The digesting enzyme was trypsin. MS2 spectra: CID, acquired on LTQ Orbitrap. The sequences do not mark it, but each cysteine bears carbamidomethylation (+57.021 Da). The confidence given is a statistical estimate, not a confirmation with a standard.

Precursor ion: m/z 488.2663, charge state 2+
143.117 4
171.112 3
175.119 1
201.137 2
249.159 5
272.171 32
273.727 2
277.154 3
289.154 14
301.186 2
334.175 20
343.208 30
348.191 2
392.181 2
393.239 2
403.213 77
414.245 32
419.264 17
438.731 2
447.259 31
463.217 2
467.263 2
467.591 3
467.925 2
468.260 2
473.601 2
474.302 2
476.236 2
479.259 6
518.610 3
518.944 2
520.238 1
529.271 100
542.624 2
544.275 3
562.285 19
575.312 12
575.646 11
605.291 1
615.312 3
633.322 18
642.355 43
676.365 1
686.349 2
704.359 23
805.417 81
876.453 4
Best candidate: ISDFGLAPR, 0.75
Fragment assignments:
143.117 4 none
171.112 3 none
175.119 1 y(1)
201.137 2 none
249.159 5 none
272.171 32 y(2)
273.727 2 none
277.154 3 none
289.154 14 none
301.186 2 none
334.175 20 none
343.208 30 y(3)
348.191 2 none
392.181 2 none
393.239 2 none
403.213 77 none
414.245 32 none
419.264 17 none
438.731 2 none
447.259 31 none
463.217 2 b(4)
467.263 2 none
467.591 3 none
467.925 2 none
468.260 2 none
473.601 2 none
474.302 2 none
476.236 2 none
479.259 6 prec-H2O++
518.610 3 none
518.944 2 none
520.238 1 b(5)
529.271 100 none
542.624 2 none
544.275 3 none
562.285 19 none
575.312 12 none
575.646 11 none
605.291 1 none
615.312 3 b(6)-H2O
633.322 18 b(6)
642.355 43 none
676.365 1 a(7)
686.349 2 b(7)-H2O
704.359 23 b(7)
805.417 81 none
876.453 4 none